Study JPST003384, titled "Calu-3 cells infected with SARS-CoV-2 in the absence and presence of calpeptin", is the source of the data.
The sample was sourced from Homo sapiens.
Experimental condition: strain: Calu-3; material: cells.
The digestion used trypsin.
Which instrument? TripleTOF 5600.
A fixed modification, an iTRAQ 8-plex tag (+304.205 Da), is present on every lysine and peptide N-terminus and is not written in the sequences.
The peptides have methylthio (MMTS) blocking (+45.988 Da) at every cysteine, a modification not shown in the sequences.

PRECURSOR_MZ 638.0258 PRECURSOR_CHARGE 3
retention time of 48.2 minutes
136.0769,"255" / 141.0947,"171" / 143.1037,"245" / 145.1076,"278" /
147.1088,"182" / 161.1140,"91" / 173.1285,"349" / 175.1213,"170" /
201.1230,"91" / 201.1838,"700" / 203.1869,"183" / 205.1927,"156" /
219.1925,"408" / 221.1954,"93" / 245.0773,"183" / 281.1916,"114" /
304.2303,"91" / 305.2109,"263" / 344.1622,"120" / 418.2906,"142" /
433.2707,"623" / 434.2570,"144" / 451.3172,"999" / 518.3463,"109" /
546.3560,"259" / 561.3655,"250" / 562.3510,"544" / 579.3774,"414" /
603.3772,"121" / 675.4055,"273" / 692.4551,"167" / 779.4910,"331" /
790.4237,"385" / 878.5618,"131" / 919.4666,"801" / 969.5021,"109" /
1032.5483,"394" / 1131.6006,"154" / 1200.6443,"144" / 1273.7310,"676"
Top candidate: LANIDEEMLQK [99%]
Mods: only the fixed ones; Calculated monoisotopic mass: 1911.0597 Da; Precursor mass error: -2.1 ppm; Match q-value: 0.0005; Organism: Homo sapiens; Neutral mass: 1911.056 Da; Stretches of unproven order: A2-N3, I4-M8
Fragment assignments:
m/z 451.3172: y1
m/z 562.3510: y2-NH3
m/z 579.3774: y2
m/z 305.2109: cleaved tag
m/z 561.3655: y2-H2O
m/z 692.4551: y3
m/z 418.2906: b1
m/z 603.3772: b3
Probably mixed in: QLEDELVSLQK/3 at m/z 637.37, with b2 546.3560, y4 779.4910, b4 790.4237, y5 878.5618, b5 919.4666, b6 1032.5483